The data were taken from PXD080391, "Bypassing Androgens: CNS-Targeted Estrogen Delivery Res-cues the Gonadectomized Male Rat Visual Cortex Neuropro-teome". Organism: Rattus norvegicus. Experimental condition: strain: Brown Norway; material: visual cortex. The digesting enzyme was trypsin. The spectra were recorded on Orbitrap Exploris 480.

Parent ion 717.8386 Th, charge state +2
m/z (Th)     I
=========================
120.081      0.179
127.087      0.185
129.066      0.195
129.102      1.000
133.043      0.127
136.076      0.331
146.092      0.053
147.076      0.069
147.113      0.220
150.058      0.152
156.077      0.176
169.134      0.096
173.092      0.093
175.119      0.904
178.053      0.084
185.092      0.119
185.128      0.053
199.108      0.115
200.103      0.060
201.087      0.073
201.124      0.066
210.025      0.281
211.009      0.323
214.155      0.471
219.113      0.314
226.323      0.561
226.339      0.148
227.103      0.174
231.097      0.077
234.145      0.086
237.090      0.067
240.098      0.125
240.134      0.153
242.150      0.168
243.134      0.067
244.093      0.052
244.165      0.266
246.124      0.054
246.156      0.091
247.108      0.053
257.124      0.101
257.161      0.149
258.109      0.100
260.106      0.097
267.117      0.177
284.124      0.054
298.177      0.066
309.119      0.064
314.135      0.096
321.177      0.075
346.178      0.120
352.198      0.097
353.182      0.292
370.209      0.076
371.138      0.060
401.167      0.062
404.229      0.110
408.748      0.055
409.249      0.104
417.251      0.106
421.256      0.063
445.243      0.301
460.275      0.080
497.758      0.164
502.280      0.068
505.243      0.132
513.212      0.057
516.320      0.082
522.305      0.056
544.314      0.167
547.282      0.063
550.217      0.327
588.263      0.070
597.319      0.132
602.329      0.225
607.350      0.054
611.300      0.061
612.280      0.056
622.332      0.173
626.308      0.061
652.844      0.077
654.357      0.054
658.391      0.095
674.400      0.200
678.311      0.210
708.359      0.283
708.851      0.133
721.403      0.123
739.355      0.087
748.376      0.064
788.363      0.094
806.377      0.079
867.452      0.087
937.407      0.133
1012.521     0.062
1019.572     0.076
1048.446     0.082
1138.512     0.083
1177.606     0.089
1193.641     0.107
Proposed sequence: QIQQMQKPESSM - very high, 99%
Modifications: none; Calculated monoisotopic mass: 1433.6643 Da; Precursor mass error: -1.1 ppm; Share of listed intensity explained: 18%; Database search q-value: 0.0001; Species: Rattus norvegicus; Neutral mass: 1433.663 Da; Stretches of unproven order: Q1-I2, P8-S10
Peak assignments: [(150.058, "y1"), (214.155, "a2"), (237.090, "y2"), (242.150, "b2"), (352.198, "b3-18"), (353.182, "b3-17"), (370.209, "b3"), (547.282, "b9-18(2+)"), (550.217, "y5"), (588.263, "y10-18(2+)"), (611.300, "b5-18"), (612.280, "b5-17"), (678.311, "y6"), (739.355, "b6-18"), (788.363, "y7-18"), (806.377, "y7"), (867.452, "b7-18"), (937.407, "y8"), (1048.446, "y9-17")]